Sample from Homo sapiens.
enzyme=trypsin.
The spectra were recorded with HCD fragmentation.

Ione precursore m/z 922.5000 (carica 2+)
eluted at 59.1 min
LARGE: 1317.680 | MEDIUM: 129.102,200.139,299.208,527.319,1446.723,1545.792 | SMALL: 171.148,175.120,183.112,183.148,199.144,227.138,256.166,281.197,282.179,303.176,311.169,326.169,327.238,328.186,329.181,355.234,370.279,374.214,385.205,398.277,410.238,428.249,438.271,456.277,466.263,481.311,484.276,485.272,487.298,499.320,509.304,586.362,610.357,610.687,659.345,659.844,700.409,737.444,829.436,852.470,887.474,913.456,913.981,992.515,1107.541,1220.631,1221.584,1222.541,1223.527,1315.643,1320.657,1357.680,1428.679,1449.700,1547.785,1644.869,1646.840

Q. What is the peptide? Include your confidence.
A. AKVVEPLDYENVIAQR - secure, 99%

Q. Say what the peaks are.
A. 175.120 = y(1), 303.176 = y(2), 374.214 = y(3), 487.298 = y(4), 586.362 = y(5), 700.409 = y(6), 992.515 = y(8), 1107.541 = y(9), 1220.631 = y(10), 1317.680 = y(11), 659.345 = y(11)++, 1446.723 = y(12), 1545.792 = y(13), 1644.869 = y(14), 200.139 = b(2), 299.208 = b(3), 398.277 = b(4), 527.319 = b(5), 183.112 = b(2)-NH3, 281.197 = b(3)-H2O, 282.179 = b(3)-NH3, 509.304 = b(5)-H2O, 370.279 = a(4), 499.320 = a(5), 913.981 = parent-NH3++, 171.148 = int. VV-CO, 199.144 = int. VV, 326.169 = int. VEP, 327.238 = int. KVV, 328.186 = int. VVE, 659.844 = y(11)++ 13C

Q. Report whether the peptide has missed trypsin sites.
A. The missed-cleavage count is 1, with no cut after K2.